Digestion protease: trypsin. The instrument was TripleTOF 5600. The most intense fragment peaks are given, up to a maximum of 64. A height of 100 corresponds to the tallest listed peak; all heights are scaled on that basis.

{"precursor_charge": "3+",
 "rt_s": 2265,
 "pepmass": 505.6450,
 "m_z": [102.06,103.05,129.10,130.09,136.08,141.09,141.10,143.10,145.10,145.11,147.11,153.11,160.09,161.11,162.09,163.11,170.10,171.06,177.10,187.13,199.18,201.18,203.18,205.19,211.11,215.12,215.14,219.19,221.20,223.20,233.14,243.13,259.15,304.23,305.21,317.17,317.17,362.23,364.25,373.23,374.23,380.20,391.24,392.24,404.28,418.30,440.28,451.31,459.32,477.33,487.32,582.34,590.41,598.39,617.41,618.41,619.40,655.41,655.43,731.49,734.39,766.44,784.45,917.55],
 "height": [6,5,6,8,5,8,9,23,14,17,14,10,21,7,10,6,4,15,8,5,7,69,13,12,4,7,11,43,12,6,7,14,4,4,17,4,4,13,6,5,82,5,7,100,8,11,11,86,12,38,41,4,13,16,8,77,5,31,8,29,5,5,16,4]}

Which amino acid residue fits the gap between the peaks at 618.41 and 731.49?
gap=113.08; residue=leucine or isoleucine (L/I); residue mass=113.08

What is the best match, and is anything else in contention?
[+304.2054]-SIILEGFK[+304.2054]
ID confidence: 90%

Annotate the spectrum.
| m/z | ion |
|---|---|
| 451.31 | y1 |
| 598.39 | y2 |
| 655.41 | y3 |
| 784.45 | y4 |
| 392.24 | b1 |
| 618.41 | b3 |
| 731.49 | b4 |
| 917.55 | b6 |
| 766.44 | y4-H2O |
| 487.32 | b2-H2O |
| 364.25 | a1 |
| 477.33 | a2 |
| 590.41 | a3 |
| 215.14 | internal LE-CO |
| 243.13 | internal LE |
| 102.06 | imm(E) |
| 305.21 | intact tag |

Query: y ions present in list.
y1, y2, y3 and y4.

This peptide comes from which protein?
Structural maintenance of chromosomes protein 2 (Smc2, Q8CG48), residues 5 to 12.

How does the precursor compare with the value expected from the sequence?
The calculated m/z equals 505.6516; accordingly, the error equals -13.0 ppm.

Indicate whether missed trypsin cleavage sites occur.
No, none.